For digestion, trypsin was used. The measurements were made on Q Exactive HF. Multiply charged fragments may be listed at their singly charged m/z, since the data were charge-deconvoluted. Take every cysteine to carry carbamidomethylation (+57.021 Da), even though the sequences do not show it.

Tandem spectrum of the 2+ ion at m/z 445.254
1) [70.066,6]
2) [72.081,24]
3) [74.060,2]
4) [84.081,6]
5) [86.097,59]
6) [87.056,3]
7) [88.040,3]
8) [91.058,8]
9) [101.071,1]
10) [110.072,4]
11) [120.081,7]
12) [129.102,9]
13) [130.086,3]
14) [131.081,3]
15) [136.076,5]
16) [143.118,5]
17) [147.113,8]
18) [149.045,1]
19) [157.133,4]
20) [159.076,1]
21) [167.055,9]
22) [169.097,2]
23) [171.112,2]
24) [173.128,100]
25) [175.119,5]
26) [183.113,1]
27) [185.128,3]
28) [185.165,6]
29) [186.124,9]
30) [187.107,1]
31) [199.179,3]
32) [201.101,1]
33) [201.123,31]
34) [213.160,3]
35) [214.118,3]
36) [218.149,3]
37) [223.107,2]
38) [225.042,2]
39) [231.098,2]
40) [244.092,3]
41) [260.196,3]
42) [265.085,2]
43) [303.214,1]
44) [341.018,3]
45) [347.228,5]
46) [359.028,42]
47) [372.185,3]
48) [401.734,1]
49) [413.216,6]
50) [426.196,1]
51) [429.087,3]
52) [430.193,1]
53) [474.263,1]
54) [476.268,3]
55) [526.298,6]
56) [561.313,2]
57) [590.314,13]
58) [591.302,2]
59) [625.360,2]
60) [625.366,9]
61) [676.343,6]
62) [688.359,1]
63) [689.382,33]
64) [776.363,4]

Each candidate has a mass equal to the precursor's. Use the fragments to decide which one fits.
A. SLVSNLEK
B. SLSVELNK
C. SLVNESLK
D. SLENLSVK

Candidate C: SLVNESLK.

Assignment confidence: confident, 99%
Matched peaks: 147.113: y(1), 260.196: y(2), 347.228: y(3), 476.268: y(4), 590.314: y(5), 689.382: y(6), 401.734: y(7)²⁺, 201.123: b(2), 129.102: y(1)-H2O, 130.086: y(1)-NH3, 183.113: b(2)-H2O, 173.128: a(2), 185.165: int. LV-CO, 186.124: int. VN-CO, 213.160: int. LV, 214.118: int. VN, 244.092: int. NE, 430.193: int. VNES, 72.081: immonium V, 84.081: immonium K-NH3, 86.097: immonium L/I, 87.056: immonium N